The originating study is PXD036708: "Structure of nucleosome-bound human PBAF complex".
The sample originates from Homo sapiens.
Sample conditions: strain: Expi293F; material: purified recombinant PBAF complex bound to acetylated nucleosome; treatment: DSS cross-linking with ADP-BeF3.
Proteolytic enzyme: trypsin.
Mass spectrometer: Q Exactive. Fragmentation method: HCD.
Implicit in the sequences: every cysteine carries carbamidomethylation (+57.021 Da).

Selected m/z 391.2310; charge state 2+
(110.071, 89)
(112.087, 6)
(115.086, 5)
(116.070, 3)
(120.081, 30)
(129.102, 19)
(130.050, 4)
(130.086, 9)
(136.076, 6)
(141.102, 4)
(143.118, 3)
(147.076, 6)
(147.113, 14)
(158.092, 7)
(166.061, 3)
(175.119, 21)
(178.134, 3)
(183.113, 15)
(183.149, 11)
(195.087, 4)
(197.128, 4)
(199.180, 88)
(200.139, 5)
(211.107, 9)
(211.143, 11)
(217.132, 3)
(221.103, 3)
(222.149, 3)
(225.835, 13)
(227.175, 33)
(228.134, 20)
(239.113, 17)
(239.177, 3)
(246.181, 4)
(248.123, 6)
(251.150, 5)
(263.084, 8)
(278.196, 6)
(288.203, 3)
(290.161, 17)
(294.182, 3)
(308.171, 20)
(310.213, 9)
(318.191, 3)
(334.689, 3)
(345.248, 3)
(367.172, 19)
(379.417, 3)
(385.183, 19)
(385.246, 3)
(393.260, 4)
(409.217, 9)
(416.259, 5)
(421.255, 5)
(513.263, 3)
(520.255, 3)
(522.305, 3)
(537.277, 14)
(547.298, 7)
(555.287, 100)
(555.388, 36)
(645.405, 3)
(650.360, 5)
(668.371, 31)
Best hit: LLGLHTQ - 45%; alternatively LLGIHTQ - 45%
Neutral mass: 780.447 Da
Peak annotations (best match): y5 (555.29) | imm. H (110.07) | a2 (199.18) | b2 (227.18) | y6 (668.37) | internal GLH (308.17) | y3-18 (367.17) | y3 (385.18) | internal HT (239.11) | y5-18 (537.28) | internal GLHT (409.22) | y2 (248.12) | y1 (147.08) | internal LGLH (421.26) | internal LH (251.15) | y6-18 (650.36) | y1-17 (130.05) | y6^2 (334.69) | internal HT-18 (221.10)